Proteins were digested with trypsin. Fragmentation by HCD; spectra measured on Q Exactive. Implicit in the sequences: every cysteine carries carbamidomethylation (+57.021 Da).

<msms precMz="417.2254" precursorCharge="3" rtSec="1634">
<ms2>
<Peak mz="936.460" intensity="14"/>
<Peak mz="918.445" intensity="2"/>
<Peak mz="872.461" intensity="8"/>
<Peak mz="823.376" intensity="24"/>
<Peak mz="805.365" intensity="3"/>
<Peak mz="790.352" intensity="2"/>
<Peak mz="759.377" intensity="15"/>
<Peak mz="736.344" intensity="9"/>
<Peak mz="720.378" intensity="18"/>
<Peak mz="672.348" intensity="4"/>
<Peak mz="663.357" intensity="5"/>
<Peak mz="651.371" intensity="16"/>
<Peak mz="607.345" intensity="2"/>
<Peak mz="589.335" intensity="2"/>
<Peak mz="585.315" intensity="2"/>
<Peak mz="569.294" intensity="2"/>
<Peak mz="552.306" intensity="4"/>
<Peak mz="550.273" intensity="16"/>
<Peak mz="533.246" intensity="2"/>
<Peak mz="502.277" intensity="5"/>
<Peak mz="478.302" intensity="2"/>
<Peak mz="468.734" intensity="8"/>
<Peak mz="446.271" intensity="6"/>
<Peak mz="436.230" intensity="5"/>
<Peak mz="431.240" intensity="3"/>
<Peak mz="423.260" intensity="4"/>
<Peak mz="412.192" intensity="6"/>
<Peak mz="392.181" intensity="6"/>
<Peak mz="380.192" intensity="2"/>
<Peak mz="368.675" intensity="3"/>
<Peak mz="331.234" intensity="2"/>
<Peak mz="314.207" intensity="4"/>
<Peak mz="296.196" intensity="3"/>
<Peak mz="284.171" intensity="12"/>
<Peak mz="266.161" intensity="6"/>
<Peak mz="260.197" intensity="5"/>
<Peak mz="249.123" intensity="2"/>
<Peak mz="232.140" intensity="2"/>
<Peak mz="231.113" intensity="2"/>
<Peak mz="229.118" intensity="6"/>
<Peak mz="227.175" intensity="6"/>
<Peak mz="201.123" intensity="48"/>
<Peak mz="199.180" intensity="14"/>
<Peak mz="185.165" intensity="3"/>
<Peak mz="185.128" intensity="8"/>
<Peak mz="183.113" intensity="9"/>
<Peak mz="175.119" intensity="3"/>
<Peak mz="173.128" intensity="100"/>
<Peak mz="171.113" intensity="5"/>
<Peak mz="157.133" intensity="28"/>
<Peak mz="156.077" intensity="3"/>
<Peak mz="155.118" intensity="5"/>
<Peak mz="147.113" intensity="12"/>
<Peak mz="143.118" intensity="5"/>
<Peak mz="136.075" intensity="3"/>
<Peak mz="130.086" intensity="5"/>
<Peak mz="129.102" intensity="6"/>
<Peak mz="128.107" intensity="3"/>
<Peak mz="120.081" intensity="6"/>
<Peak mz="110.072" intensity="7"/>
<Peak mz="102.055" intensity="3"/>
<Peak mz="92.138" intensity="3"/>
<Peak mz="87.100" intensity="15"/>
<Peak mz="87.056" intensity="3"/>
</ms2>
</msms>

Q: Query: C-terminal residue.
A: K, lysine.

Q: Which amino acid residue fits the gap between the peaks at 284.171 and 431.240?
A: The difference is 147.069, which corresponds to phenylalanine (F), residue mass 147.068.

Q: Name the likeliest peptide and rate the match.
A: ISILSSM[Oxidation]AFHK
Posterior probability: 0.99

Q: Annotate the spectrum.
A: 173.128 is a2+, 201.123 is b2+, 823.376 is y7+, 759.377 is y7-CH4SO+, 199.180 is internal-IL-CO, 936.460 is y8+, 284.171 is y2+, 147.113 is y1+, 736.344 is y6+, 183.113 is b2-H2O+, 468.734 is y8++, 872.461 is y8-CH4SO+, 110.072 is H immonium, 412.192 is y7++, 266.161 is y2-H2O+, 129.102 is y1-H2O+, 120.081 is F immonium, 227.175 is internal-IL, 502.277 is y4+, 130.086 is y1-NH3+, 672.348 is y6-CH4SO+, 314.207 is b3+, 368.675 is y6++, 431.240 is y3+, 805.365 is y7-H2O+, 296.196 is b3-H2O+, 918.445 is y8-H2O+, 585.315 is y5-CH4SO+, 380.192 is y7-CH4SO++

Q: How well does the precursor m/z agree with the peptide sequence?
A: Since the calculated m/z is 417.2252, the error works out to +0.6 ppm.

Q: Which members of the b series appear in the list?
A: b2 and b3.

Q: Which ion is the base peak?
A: The peak at m/z 173.128 is assigned to a2+, which represents the first 2 residues (IS), charge 1+, minus CO.

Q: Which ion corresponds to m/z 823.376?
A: m/z 823.376 represents y7+, namely the last 7 residues (SSMAFHK), charge 1+.